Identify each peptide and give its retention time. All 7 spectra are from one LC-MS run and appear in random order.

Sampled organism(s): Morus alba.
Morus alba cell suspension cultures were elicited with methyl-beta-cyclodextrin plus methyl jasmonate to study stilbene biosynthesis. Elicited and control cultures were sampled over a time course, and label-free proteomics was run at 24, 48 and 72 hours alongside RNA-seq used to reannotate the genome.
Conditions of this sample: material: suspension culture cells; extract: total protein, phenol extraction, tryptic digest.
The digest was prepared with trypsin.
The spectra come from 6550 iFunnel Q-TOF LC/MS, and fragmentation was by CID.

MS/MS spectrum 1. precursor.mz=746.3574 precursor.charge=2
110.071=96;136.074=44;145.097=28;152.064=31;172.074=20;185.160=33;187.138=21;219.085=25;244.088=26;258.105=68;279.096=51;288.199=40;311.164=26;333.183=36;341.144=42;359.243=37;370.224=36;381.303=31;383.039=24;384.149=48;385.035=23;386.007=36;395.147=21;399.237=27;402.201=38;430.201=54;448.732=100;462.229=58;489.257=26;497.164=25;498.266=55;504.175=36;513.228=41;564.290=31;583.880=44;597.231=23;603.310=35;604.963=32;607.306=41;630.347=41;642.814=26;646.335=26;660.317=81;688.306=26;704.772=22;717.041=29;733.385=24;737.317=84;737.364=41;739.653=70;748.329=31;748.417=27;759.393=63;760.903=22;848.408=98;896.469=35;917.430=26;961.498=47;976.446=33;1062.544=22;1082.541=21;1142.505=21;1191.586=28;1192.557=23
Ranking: {"YDMSVHEAAELAR": "high, 90%"}
Ions assigned: y8 2+ at 448.732, imm. H at 110.071, y7 at 759.393, y9 2+ at 498.266, b2 at 279.096, imm. Y at 136.074, y6 at 630.347, y11 2+ at 607.306, y3 at 359.243, y8 at 896.469, y9-H2O 2+ at 489.257, b4 at 497.164, y10 at 1082.541
RT: 43.0 min

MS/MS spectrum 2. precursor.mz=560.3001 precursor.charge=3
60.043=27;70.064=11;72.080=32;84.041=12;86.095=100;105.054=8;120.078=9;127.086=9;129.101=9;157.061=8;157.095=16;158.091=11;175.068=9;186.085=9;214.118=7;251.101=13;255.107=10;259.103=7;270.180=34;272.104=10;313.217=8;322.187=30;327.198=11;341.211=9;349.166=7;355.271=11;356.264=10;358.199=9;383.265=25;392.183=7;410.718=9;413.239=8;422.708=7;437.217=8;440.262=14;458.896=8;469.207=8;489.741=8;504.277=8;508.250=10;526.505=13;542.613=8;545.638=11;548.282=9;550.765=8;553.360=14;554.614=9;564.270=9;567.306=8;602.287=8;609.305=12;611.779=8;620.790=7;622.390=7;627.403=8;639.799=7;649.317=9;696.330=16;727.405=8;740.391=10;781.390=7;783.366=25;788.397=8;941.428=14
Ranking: {"VGLIGLGQSASSTADFR": "very high, 99%"}
Ions assigned: imm. L/I at 86.095, b3 at 270.180, imm. V at 72.080, y2 at 322.187, imm. S at 60.043, b4 at 383.265, y7 at 783.366, b2 at 157.095, y6 at 696.330, y9 at 941.428, y5 at 609.305, y1-NH3 at 158.091, a4 at 355.271, y4 at 508.250, imm. F at 120.078, precursor-NH3 3+ at 554.614, a2 at 129.101, int(GQ) at 186.085, y12-NH3 2+ at 611.779, y3 at 437.217, y7 2+ at 392.183, y13-H2O 2+ at 639.799, y16-H2O 2+ at 781.390
RT: 63.9 min

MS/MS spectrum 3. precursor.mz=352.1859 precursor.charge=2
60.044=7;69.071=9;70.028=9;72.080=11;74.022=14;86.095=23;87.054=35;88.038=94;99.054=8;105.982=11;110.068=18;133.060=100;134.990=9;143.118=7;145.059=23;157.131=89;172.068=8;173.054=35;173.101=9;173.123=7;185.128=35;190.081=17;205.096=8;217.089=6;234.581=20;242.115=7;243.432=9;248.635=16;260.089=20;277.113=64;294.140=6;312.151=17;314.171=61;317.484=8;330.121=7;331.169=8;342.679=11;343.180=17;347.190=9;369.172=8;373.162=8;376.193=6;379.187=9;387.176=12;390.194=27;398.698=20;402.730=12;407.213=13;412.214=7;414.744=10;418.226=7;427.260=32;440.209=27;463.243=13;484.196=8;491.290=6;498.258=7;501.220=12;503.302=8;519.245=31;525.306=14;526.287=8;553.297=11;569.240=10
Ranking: {"AIEISGN": "very high, 99%"}
Ions assigned: y1 at 133.060, a2 at 157.131, y3 at 277.113, b3 at 314.171, imm. N at 87.054, b2 at 185.128, y2-NH3 at 173.054, b4 at 427.260, y5 at 519.245, y4 at 390.194, int(SG) at 145.059, imm. L/I at 86.095, y3-NH3 at 260.089, y2 at 190.081, precursor-H2O 2+ at 343.180, y5-H2O at 501.220, b6-H2O at 553.297, imm. S at 60.044
RT: 21.6 min

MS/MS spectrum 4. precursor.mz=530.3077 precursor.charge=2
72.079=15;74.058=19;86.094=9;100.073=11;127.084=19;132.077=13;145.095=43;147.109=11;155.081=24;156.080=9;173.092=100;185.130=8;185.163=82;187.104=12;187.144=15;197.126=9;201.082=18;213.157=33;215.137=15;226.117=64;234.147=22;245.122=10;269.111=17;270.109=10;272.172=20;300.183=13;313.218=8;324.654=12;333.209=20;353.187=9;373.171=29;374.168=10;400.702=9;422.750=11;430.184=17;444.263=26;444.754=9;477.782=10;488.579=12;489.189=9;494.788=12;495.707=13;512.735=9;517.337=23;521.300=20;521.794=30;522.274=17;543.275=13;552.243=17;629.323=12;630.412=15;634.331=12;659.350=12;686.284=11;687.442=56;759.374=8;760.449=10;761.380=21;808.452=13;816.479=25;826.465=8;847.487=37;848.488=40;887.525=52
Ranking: {"ATAEGLALVSK": "very high, 99%"}
Ions assigned: b2 at 173.092, b3-H2O at 226.117, y7 at 687.442, y9 at 887.525, a2 at 145.095, precursor-NH3 2+ at 521.794, b4 at 373.171, y9 2+ at 444.263, y8 at 816.479, b2-H2O at 155.081, y5 at 517.337, y2 at 234.147, precursor-H2O 2+ at 521.300, y3 at 333.209, y6 at 630.412, imm. V at 72.079, b9-H2O at 808.452, b6 at 543.275, y10 2+ at 494.788, imm. L/I at 86.094, b9 at 826.465, int(LA) at 185.130
RT: 40.4 min

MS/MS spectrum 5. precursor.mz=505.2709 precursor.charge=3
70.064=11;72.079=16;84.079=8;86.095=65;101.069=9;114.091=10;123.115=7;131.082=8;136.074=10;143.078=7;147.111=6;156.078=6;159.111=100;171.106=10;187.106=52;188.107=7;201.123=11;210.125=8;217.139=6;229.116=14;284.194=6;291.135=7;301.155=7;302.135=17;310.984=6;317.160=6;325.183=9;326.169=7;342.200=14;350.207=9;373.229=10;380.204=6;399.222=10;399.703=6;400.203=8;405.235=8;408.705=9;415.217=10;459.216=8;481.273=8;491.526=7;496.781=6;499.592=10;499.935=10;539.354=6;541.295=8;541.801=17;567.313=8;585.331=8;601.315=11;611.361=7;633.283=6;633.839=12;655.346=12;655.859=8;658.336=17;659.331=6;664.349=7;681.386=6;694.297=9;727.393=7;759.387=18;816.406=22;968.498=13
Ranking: {"SVDILGLGTGPEVEK": "high, 90%"}
Ions assigned: a2 at 159.111, imm. L/I at 86.095, b2 at 187.106, y8 at 816.406, y7 at 759.387, y6 at 658.336, b3 at 302.135, imm. V at 72.079, int(DIL) at 342.200, int(DI) at 229.116, y10-H2O at 968.498, y13-H2O 2+ at 655.346, int(DI-CO) at 201.123, y5 at 601.315, imm. P at 70.064, b4 at 415.217, int(DILG) at 399.222, precursor-NH3 3+ at 499.592, y8 2+ at 408.705, imm. K-NH3 at 84.079, b6-H2O at 567.313, b6 at 585.331, y11-H2O 2+ at 541.295, int(PEV) at 326.169, b2 isotope at 188.107, y13 2+ at 664.349, y8-H2O 2+ at 399.703, y7 2+ at 380.204, int(ILG) at 284.194, y1 at 147.111
RT: 65.7 min

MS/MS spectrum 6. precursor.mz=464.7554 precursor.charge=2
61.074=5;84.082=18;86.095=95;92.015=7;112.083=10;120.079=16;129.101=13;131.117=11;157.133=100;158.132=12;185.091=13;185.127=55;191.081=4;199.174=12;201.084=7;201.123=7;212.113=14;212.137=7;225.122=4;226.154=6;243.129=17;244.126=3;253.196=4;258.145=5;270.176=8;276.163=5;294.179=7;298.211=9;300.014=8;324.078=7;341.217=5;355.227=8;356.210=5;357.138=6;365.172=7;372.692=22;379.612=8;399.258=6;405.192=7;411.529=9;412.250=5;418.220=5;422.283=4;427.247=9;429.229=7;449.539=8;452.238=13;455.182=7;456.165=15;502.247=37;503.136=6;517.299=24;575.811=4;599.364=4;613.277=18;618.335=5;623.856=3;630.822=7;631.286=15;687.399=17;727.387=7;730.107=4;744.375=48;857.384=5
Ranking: {"ALIEPEEK": "very high, 98%"}
Ions assigned: a2 at 157.133, imm. L/I at 86.095, b2 at 185.127, y6 at 744.375, y4 at 502.247, y6 2+ at 372.692, y5-H2O at 613.277, y5 at 631.286, y1-H2O at 129.101, b4 at 427.247, b3 at 298.211, y3 at 405.192, y7 2+ at 429.229, a4 at 399.258, y2-H2O at 258.145
RT: 25.4 min

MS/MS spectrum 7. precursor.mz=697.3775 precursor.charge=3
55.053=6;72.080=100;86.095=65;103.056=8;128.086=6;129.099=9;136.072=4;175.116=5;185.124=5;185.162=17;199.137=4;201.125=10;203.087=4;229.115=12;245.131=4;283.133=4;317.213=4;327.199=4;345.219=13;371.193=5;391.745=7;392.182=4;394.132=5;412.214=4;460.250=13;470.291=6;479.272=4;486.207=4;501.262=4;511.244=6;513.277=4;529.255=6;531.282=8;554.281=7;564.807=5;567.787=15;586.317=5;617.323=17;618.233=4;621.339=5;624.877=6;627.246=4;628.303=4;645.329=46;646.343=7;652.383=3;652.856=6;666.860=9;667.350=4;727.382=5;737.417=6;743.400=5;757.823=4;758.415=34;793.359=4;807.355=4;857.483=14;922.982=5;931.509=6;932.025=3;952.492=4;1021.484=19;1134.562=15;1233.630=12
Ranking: {"DIYTGDKVEIVVLNADGIR": "very high, 99%"}
Ions assigned: imm. V at 72.080, imm. L/I at 86.095, y6 at 645.329, y7 at 758.415, b9 at 1021.484, b11 2+ at 617.323, b10 2+ at 567.787, b10 at 1134.562, y8 at 857.483, y3 at 345.219, y4 at 460.250, b2 at 229.115, b11 at 1233.630, a2 at 201.125, b12 2+ at 666.860, y5 at 531.282, y17 2+ at 931.509, b9 2+ at 511.244, y17-NH3 2+ at 922.982, y17 3+ at 621.339, y1 at 175.116, y7-NH3 2+ at 371.193, y6-NH3 at 628.303, b3 at 392.182, y5-H2O at 513.277, b7 at 793.359, int(VLN) at 327.199
RT: 73.1 min